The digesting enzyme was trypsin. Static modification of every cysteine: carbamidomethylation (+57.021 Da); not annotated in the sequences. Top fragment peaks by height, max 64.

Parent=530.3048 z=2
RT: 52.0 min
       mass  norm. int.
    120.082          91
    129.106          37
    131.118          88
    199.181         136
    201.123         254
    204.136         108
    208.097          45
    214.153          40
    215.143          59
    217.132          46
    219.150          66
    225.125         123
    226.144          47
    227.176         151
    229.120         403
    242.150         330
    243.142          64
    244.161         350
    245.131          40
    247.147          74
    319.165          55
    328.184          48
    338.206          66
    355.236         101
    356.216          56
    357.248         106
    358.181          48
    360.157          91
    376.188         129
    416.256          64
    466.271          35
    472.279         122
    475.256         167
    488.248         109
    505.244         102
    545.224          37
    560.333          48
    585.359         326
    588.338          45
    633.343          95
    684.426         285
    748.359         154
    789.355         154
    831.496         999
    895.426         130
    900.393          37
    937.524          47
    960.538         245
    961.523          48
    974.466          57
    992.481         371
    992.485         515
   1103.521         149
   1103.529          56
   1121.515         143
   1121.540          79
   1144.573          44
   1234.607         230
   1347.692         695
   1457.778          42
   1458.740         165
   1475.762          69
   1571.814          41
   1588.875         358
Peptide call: VEFVLDLPK, secure
Modified residues: none | Formula: C51H82N10O14 | Backbone bonds with an ion: 7 of 8 | Precursor neutral mass: 1058.595 Da
Annotated peaks: 120.082 (immonium F), 201.123 (a2), 229.120 (b2), 244.161 (y2), 328.184 (int VLD), 357.248 (y3), 358.181 (b3-H2O), 376.188 (b3), 416.256 (y7 2+), 472.279 (y4), 475.256 (b4), 585.359 (y5), 588.338 (b5), 684.426 (y6), 831.496 (y7), 960.538 (y8)